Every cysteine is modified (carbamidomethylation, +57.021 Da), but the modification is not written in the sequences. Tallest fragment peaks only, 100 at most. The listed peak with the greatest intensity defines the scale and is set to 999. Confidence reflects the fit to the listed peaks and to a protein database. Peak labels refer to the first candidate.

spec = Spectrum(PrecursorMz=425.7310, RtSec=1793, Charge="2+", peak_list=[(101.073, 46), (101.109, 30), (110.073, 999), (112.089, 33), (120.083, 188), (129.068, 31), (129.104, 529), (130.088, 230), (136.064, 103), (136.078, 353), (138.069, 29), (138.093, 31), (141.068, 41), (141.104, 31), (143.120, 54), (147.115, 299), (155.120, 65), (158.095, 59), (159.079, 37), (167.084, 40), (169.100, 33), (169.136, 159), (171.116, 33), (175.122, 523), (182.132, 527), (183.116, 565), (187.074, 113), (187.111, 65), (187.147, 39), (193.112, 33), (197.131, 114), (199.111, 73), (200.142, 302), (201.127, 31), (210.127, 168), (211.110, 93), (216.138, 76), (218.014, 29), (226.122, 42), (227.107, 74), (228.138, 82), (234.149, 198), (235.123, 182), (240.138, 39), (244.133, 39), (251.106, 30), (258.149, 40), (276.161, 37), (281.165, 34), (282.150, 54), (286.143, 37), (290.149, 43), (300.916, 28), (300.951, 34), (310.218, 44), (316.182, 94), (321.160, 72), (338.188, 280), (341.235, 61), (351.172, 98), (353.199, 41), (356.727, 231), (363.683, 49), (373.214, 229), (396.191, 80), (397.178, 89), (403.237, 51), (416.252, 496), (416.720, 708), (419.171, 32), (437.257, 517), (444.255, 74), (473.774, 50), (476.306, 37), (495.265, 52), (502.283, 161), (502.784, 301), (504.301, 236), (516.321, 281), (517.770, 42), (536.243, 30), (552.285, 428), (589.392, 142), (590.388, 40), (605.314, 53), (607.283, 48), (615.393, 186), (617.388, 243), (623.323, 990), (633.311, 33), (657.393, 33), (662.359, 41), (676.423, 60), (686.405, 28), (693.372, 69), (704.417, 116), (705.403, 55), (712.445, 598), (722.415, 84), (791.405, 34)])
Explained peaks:
175.122  y1
338.188  y2
437.257  y3
552.285  y4
623.323  y5
228.138  b2
158.095  y1-17
321.160  y2-17
605.314  y5-18
210.127  b2-18
211.110  b2-17
281.165  b3-18
282.150  b3-17
396.191  b4-18
397.178  b4-17
495.265  b5-18
101.073  a1
200.142  a2
286.143  int VAD
112.089  immonium R-17
136.078  immonium Y
Potential peptides:
1) QVADVYR (98%)
Molecular formula: C37H59N11O12
Calculated mass: 849.4345 Da
Precursor mass error: +15.2 ppm
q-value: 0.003
Protein: Isoleucine--tRNA ligase (ileS, A0A1D2JR27)
Protein positions: 638-644
Looks chimeric with: HPVLIDR [z=2] - b2 235.123, y2 290.149, y3 403.237, y4 516.321, y5 615.393, y6 712.445

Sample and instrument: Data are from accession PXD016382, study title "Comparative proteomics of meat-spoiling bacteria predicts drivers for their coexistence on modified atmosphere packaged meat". Sample details: material: bacterial cells; medium: meat simulation medium; time: exponential growth phase. The protease here was trypsin. MS instrument: Q Exactive HF-X | fragmentation: HCD.